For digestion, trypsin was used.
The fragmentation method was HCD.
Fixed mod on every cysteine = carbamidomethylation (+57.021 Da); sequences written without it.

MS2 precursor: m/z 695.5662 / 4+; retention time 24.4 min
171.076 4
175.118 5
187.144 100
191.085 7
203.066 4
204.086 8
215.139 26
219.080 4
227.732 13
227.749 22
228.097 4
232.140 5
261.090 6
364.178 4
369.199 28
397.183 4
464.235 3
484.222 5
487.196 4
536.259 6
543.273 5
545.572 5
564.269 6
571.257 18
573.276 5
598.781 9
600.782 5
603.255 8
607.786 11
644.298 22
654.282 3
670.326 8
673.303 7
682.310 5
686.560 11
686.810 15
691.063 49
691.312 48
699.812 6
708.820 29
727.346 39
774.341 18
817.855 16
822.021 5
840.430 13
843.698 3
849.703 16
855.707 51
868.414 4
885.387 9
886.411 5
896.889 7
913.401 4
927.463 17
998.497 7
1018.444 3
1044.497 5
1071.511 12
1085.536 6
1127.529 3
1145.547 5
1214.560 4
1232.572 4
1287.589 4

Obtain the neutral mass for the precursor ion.
Computed: 2778.236 Da. Method: (m/z − 1.00728) × 4.

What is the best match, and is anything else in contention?
TITSAHSTSTGTSMESDSASLGVSDHGR, 0.99

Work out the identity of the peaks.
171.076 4 ?
175.118 5 y1
187.144 100 a2
191.085 7 internal SM-CO
203.066 4 internal SD
204.086 8 ?
215.139 26 b2
219.080 4 internal SM
227.732 13 ?
227.749 22 ?
228.097 4 ?
232.140 5 y2
261.090 6 internal ME
364.178 4 y7++
369.199 28 y3
397.183 4 internal TSAH
464.235 3 y9++
484.222 5 y4
487.196 4 ?
536.259 6 ?
543.273 5 y11++
545.572 5 y16+++
564.269 6 b12-H2O++
571.257 18 y5
573.276 5 b12++
598.781 9 ?
600.782 5 y12++
603.255 8 ?
607.786 11 b13-H2O++
644.298 22 y13++
654.282 3 ?
670.326 8 y6
673.303 7 b14-H2O++
682.310 5 b14++
686.560 11 ?
686.810 15 ?
691.063 49 prec-H2O++++
691.312 48 prec-NH3++++
699.812 6 y14-H2O++
708.820 29 y14++
727.346 39 y7
774.341 18 y15++
817.855 16 y16++
822.021 5 y25+++
840.430 13 y8
843.698 3 ?
849.703 16 ?
855.707 51 y26+++
868.414 4 b9-H2O
885.387 9 ?
886.411 5 ?
896.889 7 y18++
913.401 4 ?
927.463 17 y9
998.497 7 y10
1018.444 3 ?
1044.497 5 b11
1071.511 12 ?
1085.536 6 y11
1127.529 3 b12-H2O
1145.547 5 b12
1214.560 4 b13-H2O
1232.572 4 b13
1287.589 4 y13

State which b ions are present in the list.
b2, b11, b12, b13 and b14.

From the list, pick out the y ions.
y1, y2, y3, y4, y5, y6, y7, y8, y9, y10, y11, y12, y13, y14, y15, y16, y18, y25 and y26.